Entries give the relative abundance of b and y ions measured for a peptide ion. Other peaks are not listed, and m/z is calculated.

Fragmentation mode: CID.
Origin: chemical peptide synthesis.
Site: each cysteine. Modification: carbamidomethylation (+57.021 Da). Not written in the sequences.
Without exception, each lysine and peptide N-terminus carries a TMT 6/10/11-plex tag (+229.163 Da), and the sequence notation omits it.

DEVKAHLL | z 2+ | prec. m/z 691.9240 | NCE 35
1138.662, 20 = b6
1038.651, 80 = y7
1001.603, 80 = b5
930.566, 60 = b4
909.608, 100 = y6
810.540, 60 = y5
626.377, 1000 = b7^2
573.308, 50 = b3
569.835, 630 = b6^2
519.829, 20 = y7^2
501.305, 100 = b5^2
474.240, 120 = b2
465.787, 60 = b4^2
453.282, 20 = y4
382.245, 30 = y3
345.197, 100 = b1

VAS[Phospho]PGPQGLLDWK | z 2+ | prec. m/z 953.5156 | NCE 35
1577.793, 30 = y12
1530.755, 40 = b12
1506.755, 20 = y11
1344.676, 370 = b11
1339.757, 1000 = y10
1242.704, 40 = y9
1229.649, 80 = b10
1185.683, 250 = y8
1116.565, 40 = b9
1088.630, 20 = y7
1003.481, 20 = b8
960.572, 90 = y6
818.401, 750 = b6
790.466, 240 = y4
789.400, 150 = y12^2
753.881, 20 = y11^2
721.348, 140 = b5
677.382, 110 = y3
670.382, 60 = y10^2
621.856, 20 = y9^2
593.345, 10 = y8^2
567.274, 40 = b3
562.355, 770 = y2
544.819, 60 = y7^2
400.276, 80 = b2
376.276, 190 = y1
329.239, 80 = b1

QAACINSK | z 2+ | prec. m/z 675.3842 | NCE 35
992.540, 1000 = y7
974.493, 140 = b7
921.503, 580 = y6
887.461, 190 = b6
850.465, 480 = y5
773.418, 270 = b5
690.435, 260 = y4
660.334, 640 = b4
577.351, 560 = y3
500.303, 480 = b3
496.773, 50 = y7^2
463.308, 280 = y2
461.255, 30 = y6^2
429.266, 440 = b2
425.736, 10 = y5^2
376.276, 290 = y1
358.229, 620 = b1
345.721, 20 = y4^2

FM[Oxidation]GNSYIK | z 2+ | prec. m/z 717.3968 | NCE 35
1058.518, 700 = b7
1057.555, 340 = y7
945.434, 310 = b6
910.520, 610 = y6
853.498, 230 = y5
782.370, 110 = b5
739.455, 300 = y4
695.338, 260 = b4
652.423, 350 = y3
581.295, 50 = b3
524.274, 180 = b2
489.360, 470 = y2
377.239, 600 = b1
376.276, 1000 = y1

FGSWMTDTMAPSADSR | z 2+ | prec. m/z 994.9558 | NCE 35
1814.793, 20 = b15
1727.761, 380 = b14
1612.673, 120 = y15
1555.652, 40 = y14
1468.620, 80 = y13
1357.612, 440 = b10
1286.575, 210 = b9
1282.540, 170 = y12
1155.534, 110 = b8
1151.500, 170 = y11
1054.487, 940 = b7
1050.452, 110 = y10
939.460, 90 = b6
935.425, 1000 = y9
838.412, 180 = b5
834.377, 90 = y8
707.371, 170 = b4
703.337, 140 = y7
632.300, 280 = y6
521.292, 120 = b3
434.260, 40 = b2
377.178, 70 = y3

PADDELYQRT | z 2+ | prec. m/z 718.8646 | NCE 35
1161.562, 100 = b8
1110.506, 50 = y9
1039.469, 90 = y8
1033.504, 210 = b7
924.442, 750 = y7
870.441, 350 = b6
809.415, 900 = y6
757.357, 330 = b5
680.373, 340 = y5
659.335, 610 = b9^2
628.314, 1000 = b4
567.289, 70 = y4
513.287, 920 = b3
405.211, 10 = y6^2
404.225, 30 = y3
398.260, 100 = b2
276.167, 10 = y2

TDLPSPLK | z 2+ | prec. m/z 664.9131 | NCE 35
998.608, 80 = y7
953.551, 90 = b7
883.581, 570 = y6
840.466, 10 = b6
770.497, 800 = y5
743.414, 100 = b5
673.445, 70 = y4
656.382, 140 = b4
586.413, 290 = y3
559.329, 490 = b3
489.360, 30 = y2
446.245, 1000 = b2
376.276, 160 = y1
331.218, 60 = b1

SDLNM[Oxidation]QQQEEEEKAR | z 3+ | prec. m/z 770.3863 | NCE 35
1068.020, 500 = b14^2
939.465, 1000 = y13^2
495.775, 500 = y6^2
432.229, 1000 = b2

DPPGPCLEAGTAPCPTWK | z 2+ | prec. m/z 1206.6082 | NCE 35
1873.914, 30 = y15
1816.892, 10 = y14
1652.761, 20 = b14
1446.725, 20 = y11
1395.678, 90 = b12
1324.641, 20 = b11
1317.682, 50 = y10
1246.645, 50 = y9
1189.624, 30 = y8
1166.571, 60 = b9
1095.534, 40 = b8
1088.576, 50 = y7
1034.513, 1000 = y17^2
1017.539, 260 = y6
985.987, 30 = y16^2
966.492, 20 = b7
937.461, 20 = y15^2
920.486, 10 = y5
760.456, 100 = y4
562.355, 40 = y2
376.276, 20 = y1
345.197, 30 = b1

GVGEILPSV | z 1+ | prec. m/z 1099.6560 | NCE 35
982.577, 80 = b8
895.545, 20 = b7
798.492, 1000 = b6
685.408, 420 = b5
657.382, 60 = y6
572.324, 240 = b4
443.282, 20 = b3
386.260, 20 = b2

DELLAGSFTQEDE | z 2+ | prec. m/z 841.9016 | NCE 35
1420.716, 60 = b11
1338.606, 90 = y12
1291.673, 230 = b10
1209.563, 40 = y11
1163.615, 200 = b9
1096.479, 260 = y10
1062.567, 510 = b8
983.395, 600 = y9
915.498, 420 = b7
912.358, 490 = y8
855.337, 60 = y7
828.466, 130 = b6
771.445, 770 = b5
768.305, 1000 = y6
700.408, 820 = b4
621.236, 420 = y5
587.324, 280 = b3
520.189, 70 = y4
474.240, 110 = b2
392.130, 60 = y3
345.197, 460 = b1
263.087, 20 = y2